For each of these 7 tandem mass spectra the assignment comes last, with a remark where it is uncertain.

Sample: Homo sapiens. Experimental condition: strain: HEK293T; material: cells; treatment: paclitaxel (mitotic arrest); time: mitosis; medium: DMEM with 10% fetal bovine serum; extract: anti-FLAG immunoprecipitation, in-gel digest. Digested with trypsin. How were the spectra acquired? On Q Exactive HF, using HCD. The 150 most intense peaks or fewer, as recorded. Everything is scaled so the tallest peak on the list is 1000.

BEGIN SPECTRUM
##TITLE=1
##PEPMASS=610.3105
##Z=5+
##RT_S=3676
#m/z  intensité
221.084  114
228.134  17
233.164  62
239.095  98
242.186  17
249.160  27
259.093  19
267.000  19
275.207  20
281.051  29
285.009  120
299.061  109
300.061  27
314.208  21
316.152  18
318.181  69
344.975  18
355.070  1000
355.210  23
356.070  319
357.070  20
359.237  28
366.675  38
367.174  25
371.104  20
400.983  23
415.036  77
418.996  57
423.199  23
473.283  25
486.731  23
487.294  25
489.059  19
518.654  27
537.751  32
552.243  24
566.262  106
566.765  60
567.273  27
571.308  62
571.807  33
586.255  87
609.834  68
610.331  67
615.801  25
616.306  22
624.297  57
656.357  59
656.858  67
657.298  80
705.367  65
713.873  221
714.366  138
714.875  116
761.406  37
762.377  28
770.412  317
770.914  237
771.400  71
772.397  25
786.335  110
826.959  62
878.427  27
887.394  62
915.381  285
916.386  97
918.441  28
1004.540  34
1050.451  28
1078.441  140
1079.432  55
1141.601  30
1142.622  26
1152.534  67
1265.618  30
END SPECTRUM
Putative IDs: {"GRQEDAEEYLGFILN[Deamidated]GLHEEMLNLKK": "90%"}
Peaks accounted for: y2 at 275.21, int(LGF) at 318.18, int(N[Deamidated]GLH) at 423.20, y9^2 at 571.31, y9^2 M+1 at 571.81, b5 at 586.26, y11^2 at 656.36, y11^2 M+1 at 656.86, b6 at 657.30, y12^2 at 713.87, y13-H2O^2 at 761.41, y13^2 at 770.41, y13^2 M+1 at 770.91, b7 at 786.34, y14^2 at 826.96, b8 at 915.38, b8 M+1 at 916.39, y8 at 1004.54, a9 at 1050.45, b9 at 1078.44, y9 at 1141.60

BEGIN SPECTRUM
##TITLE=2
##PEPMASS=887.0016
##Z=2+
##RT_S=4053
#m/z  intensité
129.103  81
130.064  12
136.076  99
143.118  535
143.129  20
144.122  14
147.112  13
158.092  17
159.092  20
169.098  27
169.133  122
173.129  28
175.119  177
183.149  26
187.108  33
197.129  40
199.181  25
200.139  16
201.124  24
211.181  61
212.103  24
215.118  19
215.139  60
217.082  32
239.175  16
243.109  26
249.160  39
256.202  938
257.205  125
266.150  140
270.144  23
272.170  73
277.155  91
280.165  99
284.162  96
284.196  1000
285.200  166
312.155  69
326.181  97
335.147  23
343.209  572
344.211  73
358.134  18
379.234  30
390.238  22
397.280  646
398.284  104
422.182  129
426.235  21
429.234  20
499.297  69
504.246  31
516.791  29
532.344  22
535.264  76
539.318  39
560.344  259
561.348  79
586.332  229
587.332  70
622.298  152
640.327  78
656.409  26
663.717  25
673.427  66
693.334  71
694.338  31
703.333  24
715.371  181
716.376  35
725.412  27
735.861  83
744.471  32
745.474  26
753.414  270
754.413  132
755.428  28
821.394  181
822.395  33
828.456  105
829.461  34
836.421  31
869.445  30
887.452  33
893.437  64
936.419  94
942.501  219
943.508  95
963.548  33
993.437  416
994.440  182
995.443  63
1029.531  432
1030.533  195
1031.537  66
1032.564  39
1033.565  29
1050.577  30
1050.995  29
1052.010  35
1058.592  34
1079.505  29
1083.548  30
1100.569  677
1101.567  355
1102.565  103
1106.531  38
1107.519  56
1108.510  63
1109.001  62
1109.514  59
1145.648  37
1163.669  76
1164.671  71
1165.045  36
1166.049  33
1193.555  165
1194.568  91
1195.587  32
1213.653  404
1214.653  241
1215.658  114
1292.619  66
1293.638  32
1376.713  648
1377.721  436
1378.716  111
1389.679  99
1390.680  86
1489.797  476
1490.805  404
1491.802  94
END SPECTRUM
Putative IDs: {"[Carbamidomethyl]-LLIYLASNLESGVPAR": "65%"}
Peaks accounted for: Y immonium at 136.08, a1 at 143.12, a1 M+1 at 144.12, y1-NH3 at 158.09, int(PA) at 169.10, int(VP-CO) at 169.13, y1 at 175.12, int(VP) at 197.13, int(ES) at 217.08, int(IY-CO) at 249.16, a2 at 256.20, a2 M+1 at 257.21, int(IY) at 277.16, b2 at 284.20, b2 M+1 at 285.20, y3-NH3 at 326.18, y3 at 343.21, y3 M+1 at 344.21, int(LIY) at 390.24, b3 at 397.28, b3 M+1 at 398.28, y5 at 499.30, b4 at 560.34, b4 M+1 at 561.35, y6 at 586.33, y6 M+1 at 587.33, b5 at 673.43, y7 at 715.37, y7 M+1 at 716.38, b6 at 744.47, b6 M+1 at 745.47, y8 at 828.46, y8 M+1 at 829.46, y9 at 942.50, y9 M+1 at 943.51, y10 at 1029.53, y10 M+1 at 1030.53, y10 M+2 at 1031.54, y11-NH3 at 1083.55, y11 at 1100.57, y11 M+1 at 1101.57, y11 M+2 at 1102.57, y12 at 1213.65, y12 M+1 at 1214.65, y12 M+2 at 1215.66, y13 at 1376.71, y13 M+1 at 1377.72, y13 M+2 at 1378.72, y14 at 1489.80, y14 M+1 at 1490.81, y14 M+2 at 1491.80

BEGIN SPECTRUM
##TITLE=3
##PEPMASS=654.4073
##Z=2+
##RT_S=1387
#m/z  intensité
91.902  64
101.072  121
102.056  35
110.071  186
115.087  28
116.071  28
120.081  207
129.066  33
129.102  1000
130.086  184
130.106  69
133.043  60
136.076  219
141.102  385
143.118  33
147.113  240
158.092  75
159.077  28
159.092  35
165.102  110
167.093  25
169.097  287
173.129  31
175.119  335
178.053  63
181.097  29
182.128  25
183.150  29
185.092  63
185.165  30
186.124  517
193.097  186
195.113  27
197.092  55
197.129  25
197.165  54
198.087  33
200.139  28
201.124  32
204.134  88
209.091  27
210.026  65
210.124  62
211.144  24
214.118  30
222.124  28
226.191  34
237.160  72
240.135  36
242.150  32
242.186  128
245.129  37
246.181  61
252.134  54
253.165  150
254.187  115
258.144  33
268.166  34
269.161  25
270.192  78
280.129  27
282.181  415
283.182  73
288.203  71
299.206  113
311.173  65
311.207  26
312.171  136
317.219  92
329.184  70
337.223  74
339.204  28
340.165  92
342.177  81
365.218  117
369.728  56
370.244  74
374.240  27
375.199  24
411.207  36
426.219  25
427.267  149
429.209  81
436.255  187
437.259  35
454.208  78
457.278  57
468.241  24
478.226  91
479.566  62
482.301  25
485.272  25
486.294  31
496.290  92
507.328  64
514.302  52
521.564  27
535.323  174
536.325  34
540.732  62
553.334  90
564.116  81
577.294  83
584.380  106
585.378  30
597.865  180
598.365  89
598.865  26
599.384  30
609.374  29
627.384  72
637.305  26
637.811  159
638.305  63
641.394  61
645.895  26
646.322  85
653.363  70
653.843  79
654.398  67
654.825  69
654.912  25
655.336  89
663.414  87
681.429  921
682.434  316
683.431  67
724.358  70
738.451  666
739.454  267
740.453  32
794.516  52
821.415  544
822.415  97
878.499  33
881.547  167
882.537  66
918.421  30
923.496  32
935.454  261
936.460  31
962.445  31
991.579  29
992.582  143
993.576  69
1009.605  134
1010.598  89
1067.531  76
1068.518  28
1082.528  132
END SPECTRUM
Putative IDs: {"LK[Carbamidomethyl]QSLPPGLAVK": "65%", "[Carbamidomethyl]-LKQSLPPGLAVK": "10%"}
Peaks accounted for for the leading candidate: Q immonium at 101.07, y1-H2O at 129.10, y1-NH3 at 130.09, y1-H2O M+1 at 130.11, y1 at 147.11, int(GLA) at 242.15, y2 at 246.18, int(PPG) at 252.13, int(PGL) at 268.17, b2-NH3 at 282.18, b2-NH3 M+1 at 283.18, b2 at 299.21, int(QSL-H2O) at 311.17, y3 at 317.22, int(QSL) at 329.18, int(PGLA) at 339.20, int(LPPG) at 365.22, b3 at 427.27, int(PPGLA) at 436.26, int(PPGLA) M+1 at 437.26, b4-H2O at 496.29, b4 at 514.30, int(PPGLAV) at 535.32, int(PPGLAV) M+1 at 536.33, y6 at 584.38, y6 M+1 at 585.38, y11^2 at 597.87, y11^2 M+1 at 598.37, y11^2 M+2 at 598.87, a5 at 599.38, b5-H2O at 609.37, b5 at 627.38, precursor-NH3^2 at 645.90, y7 at 681.43, y7 M+1 at 682.43, y7 M+2 at 683.43, y8 at 794.52, y9 at 881.55, y10-NH3 at 992.58, y10 at 1009.61

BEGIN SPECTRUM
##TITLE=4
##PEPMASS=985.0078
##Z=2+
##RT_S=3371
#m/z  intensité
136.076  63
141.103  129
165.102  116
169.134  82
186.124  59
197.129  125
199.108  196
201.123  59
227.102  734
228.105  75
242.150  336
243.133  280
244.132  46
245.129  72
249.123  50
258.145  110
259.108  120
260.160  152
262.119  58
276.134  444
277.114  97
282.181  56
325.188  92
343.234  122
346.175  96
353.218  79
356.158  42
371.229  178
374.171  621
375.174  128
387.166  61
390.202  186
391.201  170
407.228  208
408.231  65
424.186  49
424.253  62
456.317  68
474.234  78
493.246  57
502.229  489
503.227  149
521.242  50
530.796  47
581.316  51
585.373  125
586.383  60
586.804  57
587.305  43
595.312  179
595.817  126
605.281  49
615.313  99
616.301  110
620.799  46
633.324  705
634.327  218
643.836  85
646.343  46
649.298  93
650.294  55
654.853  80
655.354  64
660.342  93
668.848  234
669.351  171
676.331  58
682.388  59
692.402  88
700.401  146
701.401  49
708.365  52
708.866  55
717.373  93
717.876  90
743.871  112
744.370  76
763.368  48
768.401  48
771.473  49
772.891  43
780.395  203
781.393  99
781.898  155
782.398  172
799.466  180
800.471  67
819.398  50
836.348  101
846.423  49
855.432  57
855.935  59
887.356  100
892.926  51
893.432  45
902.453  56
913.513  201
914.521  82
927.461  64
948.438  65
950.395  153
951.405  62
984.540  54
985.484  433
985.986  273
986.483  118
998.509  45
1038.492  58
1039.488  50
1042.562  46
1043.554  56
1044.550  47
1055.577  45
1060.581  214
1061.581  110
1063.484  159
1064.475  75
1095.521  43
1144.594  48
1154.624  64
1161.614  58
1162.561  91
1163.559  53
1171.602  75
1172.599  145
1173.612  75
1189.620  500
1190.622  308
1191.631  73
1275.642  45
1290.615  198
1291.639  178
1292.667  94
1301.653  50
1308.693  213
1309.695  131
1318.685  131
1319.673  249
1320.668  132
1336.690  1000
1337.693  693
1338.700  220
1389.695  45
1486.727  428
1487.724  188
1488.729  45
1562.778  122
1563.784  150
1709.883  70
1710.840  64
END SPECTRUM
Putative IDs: {"[Carbamidomethyl]-KLTGKDVNFEFPEFQL": "45%", "K[Carbamidomethyl]LTGKDVNFEFPEFQL": "20%"}
Peaks accounted for for the leading candidate: b1 at 186.12, int(PE-CO) at 199.11, int(PE) at 227.10, int(PE) M+1 at 228.11, y2-H2O at 242.15, y2-NH3 at 243.13, int(KD) at 244.13, int(FP) at 245.13, y2 at 260.16, int(NF) at 262.12, int(FQ) at 276.13, b2-NH3 at 282.18, int(EFP-H2O) at 356.16, int(EFP) at 374.17, int(EFP) M+1 at 375.17, y3-NH3 at 390.20, y3 at 407.23, y3 M+1 at 408.23, int(FEF) at 424.19, int(PEFQ) at 502.23, int(FEFP) at 521.24, b9^2 at 530.80, b5 at 585.37, b10-NH3^2 at 586.80, b10-NH3^2 M+1 at 587.31, b10^2 at 595.31, b10^2 M+1 at 595.82, y5-H2O at 615.31, y5-NH3 at 616.30, y5 at 633.32, y5 M+1 at 634.33, b11-NH3^2 at 660.34, b11^2 at 668.85, b11^2 M+1 at 669.35, b6-H2O at 682.39, b6 at 700.40, b6 M+1 at 701.40, b12-H2O^2 at 708.37, b12-NH3^2 at 708.87, b12^2 at 717.37, b12^2 M+1 at 717.88, y6-NH3 at 763.37, a7 at 771.47, b13-H2O^2 at 772.89, y6 at 780.40, y6 M+1 at 781.39, b13^2 at 781.90, b13^2 M+1 at 782.40, b7 at 799.47, b7 M+1 at 800.47, b14-H2O^2 at 846.42, b14^2 at 855.43, b14^2 M+1 at 855.94, b8 at 913.51, b8 M+1 at 914.52, y8-H2O at 1038.49, y8-H2O M+1 at 1039.49, b9-H2O at 1042.56, b9-NH3 at 1043.55, b9-NH3 M+1 at 1044.55, b9 at 1060.58, b9 M+1 at 1061.58, b10-H2O at 1171.60, b10-NH3 at 1172.60, b10-NH3 M+1 at 1173.61, b10 at 1189.62, b10 M+1 at 1190.62, b10 M+2 at 1191.63, a11 at 1308.69, a11 M+1 at 1309.70, b11-H2O at 1318.69, b11-NH3 at 1319.67, b11-NH3 M+1 at 1320.67, b11 at 1336.69, b11 M+1 at 1337.69, b11 M+2 at 1338.70, b13 at 1562.78, b13 M+1 at 1563.78

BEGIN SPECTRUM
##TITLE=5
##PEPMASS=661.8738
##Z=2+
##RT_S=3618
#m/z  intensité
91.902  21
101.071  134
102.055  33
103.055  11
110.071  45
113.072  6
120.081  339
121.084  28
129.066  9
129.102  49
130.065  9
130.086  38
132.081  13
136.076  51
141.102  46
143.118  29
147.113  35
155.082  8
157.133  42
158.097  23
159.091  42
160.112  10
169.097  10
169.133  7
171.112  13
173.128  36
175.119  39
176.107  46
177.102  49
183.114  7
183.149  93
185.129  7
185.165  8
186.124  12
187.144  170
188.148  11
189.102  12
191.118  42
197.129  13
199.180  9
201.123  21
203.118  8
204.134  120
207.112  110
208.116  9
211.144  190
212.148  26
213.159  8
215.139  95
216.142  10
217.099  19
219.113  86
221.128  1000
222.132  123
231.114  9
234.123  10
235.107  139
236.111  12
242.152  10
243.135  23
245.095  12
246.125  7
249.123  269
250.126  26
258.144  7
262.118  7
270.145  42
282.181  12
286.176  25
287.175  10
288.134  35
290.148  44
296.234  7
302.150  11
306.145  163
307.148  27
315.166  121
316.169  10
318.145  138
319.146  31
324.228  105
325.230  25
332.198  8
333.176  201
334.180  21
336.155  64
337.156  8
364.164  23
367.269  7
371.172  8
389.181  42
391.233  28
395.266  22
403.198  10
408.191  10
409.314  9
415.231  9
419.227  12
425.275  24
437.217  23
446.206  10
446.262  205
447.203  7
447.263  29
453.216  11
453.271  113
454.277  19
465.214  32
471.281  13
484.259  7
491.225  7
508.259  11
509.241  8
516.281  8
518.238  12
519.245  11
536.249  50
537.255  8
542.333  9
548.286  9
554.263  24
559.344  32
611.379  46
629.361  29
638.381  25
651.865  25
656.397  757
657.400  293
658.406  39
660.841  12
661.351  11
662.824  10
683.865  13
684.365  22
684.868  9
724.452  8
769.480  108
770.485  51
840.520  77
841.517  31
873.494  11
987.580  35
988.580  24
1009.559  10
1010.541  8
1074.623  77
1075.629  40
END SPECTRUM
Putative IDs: {"TFSFAIPLIE[Carbamidomethyl]K": "70%", "TFSFAIPLIEK[Carbamidomethyl]": "5%"}
Peaks accounted for for the leading candidate: F immonium at 120.08, F immonium M+1 at 121.08, y1-H2O at 129.10, y1-NH3 at 130.09, y1 at 147.11, int(AI-CO) at 157.13, int(IP-CO) at 183.15, int(AI) at 185.13, int(FA-CO) at 191.12, int(FS-CO) at 207.11, int(FS-CO) M+1 at 208.12, int(IP) at 211.14, int(IP) M+1 at 212.15, int(FS-H2O) at 217.10, int(FA) at 219.11, a2 at 221.13, a2 M+1 at 222.13, b2-H2O at 231.11, int(FS) at 235.11, int(FS) M+1 at 236.11, b2 at 249.12, b2 M+1 at 250.13, int(AIP) at 282.18, int(SFA-H2O) at 288.13, int(SFA) at 306.15, int(SFA) M+1 at 307.15, y2-H2O at 315.17, y2-H2O M+1 at 316.17, b3-H2O at 318.15, b3-H2O M+1 at 319.15, int(IPL) at 324.23, int(IPL) M+1 at 325.23, int(FAI) at 332.20, y2 at 333.18, y2 M+1 at 334.18, b3 at 336.16, b3 M+1 at 337.16, int(AIPL) at 395.27, int(SFAI) at 419.23, y3 at 446.26, y3 M+1 at 447.26, int(FSFA) at 453.22, b4-H2O at 465.21, b5-H2O at 536.25, b5-H2O M+1 at 537.26, b5 at 554.26, y4 at 559.34, y5-H2O at 638.38, y5 at 656.40, y5 M+1 at 657.40, y5 M+2 at 658.41, y6 at 769.48, y6 M+1 at 770.49, y7 at 840.52, y7 M+1 at 841.52, y8 at 987.58, y8 M+1 at 988.58, y9 at 1074.62, y9 M+1 at 1075.63

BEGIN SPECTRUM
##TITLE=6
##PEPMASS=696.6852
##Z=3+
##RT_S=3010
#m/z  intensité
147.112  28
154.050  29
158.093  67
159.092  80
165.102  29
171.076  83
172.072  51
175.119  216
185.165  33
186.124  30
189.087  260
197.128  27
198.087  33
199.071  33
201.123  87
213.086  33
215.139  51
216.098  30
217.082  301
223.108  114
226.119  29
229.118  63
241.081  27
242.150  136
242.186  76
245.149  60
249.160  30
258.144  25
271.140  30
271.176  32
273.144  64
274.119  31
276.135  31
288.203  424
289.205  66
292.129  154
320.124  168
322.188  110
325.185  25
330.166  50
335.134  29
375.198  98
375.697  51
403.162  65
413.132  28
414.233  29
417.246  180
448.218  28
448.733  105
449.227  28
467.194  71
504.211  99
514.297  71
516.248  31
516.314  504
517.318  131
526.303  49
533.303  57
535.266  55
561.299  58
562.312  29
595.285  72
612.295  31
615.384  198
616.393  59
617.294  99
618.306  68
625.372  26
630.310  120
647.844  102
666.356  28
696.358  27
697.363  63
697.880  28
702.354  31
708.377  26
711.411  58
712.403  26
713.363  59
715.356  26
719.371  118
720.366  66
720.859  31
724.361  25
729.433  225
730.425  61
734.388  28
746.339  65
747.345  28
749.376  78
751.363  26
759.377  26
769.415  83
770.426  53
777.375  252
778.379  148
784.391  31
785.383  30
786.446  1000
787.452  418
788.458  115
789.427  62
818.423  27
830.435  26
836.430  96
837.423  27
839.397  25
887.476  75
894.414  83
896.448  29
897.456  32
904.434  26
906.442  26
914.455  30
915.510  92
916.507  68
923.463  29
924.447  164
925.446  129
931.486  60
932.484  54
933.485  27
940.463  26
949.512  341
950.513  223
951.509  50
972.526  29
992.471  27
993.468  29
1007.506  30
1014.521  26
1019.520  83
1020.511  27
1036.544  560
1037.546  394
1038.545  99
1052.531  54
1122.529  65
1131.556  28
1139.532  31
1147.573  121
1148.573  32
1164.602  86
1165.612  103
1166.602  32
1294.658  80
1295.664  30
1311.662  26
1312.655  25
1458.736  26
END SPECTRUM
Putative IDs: {"SELK[Carbamidomethyl]DFFQSYGNVVELR": "50%", "SELKD[Carbamidomethyl]FFQSYGNVVELR": "25%"}
Peaks accounted for for the leading candidate: y1-NH3 at 158.09, int(GN) at 172.07, y1 at 175.12, a2 at 189.09, int(QS-H2O) at 198.09, b2-H2O at 199.07, int(VE-CO) at 201.12, int(QS) at 216.10, b2 at 217.08, int(VE) at 229.12, b4^2 at 258.14, int(GNV) at 271.14, y2-NH3 at 271.18, int(FQ) at 276.14, y2 at 288.20, y2 M+1 at 289.21, b3 at 330.17, int(YGN) at 335.13, int(LK[Carbamidomethyl]D) at 414.23, y3 at 417.25, int(K[Carbamidomethyl]DF) at 448.22, y4 at 516.31, y4 M+1 at 517.32, int(LK[Carbamidomethyl]DF) at 561.30, int(K[Carbamidomethyl]DFF) at 595.29, b5-H2O at 612.30, y5 at 615.38, y5 M+1 at 616.39, b5 at 630.31, y6-H2O at 711.41, y6-NH3 at 712.40, y6 at 729.43, y7-NH3 at 769.42, b6 at 777.38, b6 M+1 at 778.38, y7 at 786.45, y7 M+1 at 787.45, y7 M+2 at 788.46, a7 at 896.45, a7 M+1 at 897.46, b7-H2O at 906.44, b7 at 924.45, b7 M+1 at 925.45, y8 at 949.51, y8 M+1 at 950.51, y8 M+2 at 951.51, y9-NH3 at 1019.52, y9 at 1036.54, y9 M+1 at 1037.55, y9 M+2 at 1038.55, b9 at 1139.53, y10-NH3 at 1147.57, y10-NH3 M+1 at 1148.57, y10 at 1164.60, y10 M+1 at 1165.61, y11 at 1311.66, y11 M+1 at 1312.66, y12 at 1458.74

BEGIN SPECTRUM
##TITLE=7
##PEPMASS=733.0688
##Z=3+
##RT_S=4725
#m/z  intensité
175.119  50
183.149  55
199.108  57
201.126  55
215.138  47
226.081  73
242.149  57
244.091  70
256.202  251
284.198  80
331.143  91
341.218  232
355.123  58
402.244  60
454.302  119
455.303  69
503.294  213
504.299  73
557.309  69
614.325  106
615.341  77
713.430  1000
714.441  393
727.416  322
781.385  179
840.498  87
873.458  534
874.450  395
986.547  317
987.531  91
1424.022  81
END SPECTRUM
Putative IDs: {"[Carbamidomethyl]-ILGLC[Carbamidomethyl]LLQNELC[Carbamidomethyl]PITLNR": "75%"}
Peaks accounted for: y1 at 175.12, int(IT) at 215.14, int(NE-H2O) at 226.08, int(LQ) at 242.15, int(NE) at 244.09, a2 at 256.20, b2 at 284.20, int(GLC[Carbamidomethyl]) at 331.14, b3 at 341.22, y3 at 402.24, b4 at 454.30, b4 M+1 at 455.30, y4 at 503.29, y4 M+1 at 504.30, b5 at 614.33, y6 at 713.43, b6 at 727.42, b7 at 840.50, y7 at 873.46, y8 at 986.55